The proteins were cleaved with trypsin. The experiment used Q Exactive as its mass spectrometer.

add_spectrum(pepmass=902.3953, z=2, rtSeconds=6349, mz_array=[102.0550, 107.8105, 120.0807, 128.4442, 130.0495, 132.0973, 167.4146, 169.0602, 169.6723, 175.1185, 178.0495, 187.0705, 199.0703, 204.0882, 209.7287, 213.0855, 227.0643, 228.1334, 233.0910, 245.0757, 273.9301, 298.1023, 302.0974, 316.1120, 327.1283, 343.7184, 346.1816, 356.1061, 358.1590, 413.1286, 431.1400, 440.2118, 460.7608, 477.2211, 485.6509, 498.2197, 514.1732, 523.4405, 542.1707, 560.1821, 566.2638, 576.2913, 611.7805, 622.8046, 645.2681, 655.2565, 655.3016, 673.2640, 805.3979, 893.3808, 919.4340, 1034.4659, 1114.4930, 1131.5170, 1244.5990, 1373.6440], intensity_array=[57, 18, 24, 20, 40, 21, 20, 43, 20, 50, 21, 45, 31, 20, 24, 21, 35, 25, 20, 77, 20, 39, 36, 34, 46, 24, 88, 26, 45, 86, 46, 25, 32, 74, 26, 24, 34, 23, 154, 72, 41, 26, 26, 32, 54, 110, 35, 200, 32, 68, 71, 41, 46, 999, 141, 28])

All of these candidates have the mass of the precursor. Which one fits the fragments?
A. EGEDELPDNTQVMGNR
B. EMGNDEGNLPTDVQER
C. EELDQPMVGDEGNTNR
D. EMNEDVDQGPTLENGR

EGEDELPDNTQVMGNR, listed as A.

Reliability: very strong
Interpreted peaks: 175.1185 y1 | 346.1816 y3 | 477.2211 y4 | 576.2913 y5 | 805.3979 y7 | 919.4340 y8 | 1034.4659 y9 | 1131.5170 y10 | 566.2638 y10++ | 1244.5990 y11 | 622.8046 y11++ | 1373.6440 y12 | 187.0705 b2 | 316.1120 b3 | 431.1400 b4 | 560.1821 b5 | 673.2640 b6 | 1114.4930 y10-NH3 | 169.0602 b2-H2O | 298.1023 b3-H2O | 413.1286 b4-H2O | 542.1707 b5-H2O | 655.2565 b6-H2O | 102.0550 a1 | 645.2681 a6 | 893.3808 precursor-H2O++ | 213.0855 int(PD) | 227.0643 int(ED-H2O) | 228.1334 int(QV) | 245.0757 int(ED) | 302.0974 int(GED) | 327.1283 int(PDN) | 358.1590 int(DEL) | 440.2118 int(LPDN) | 655.3016 int(PDNTQV)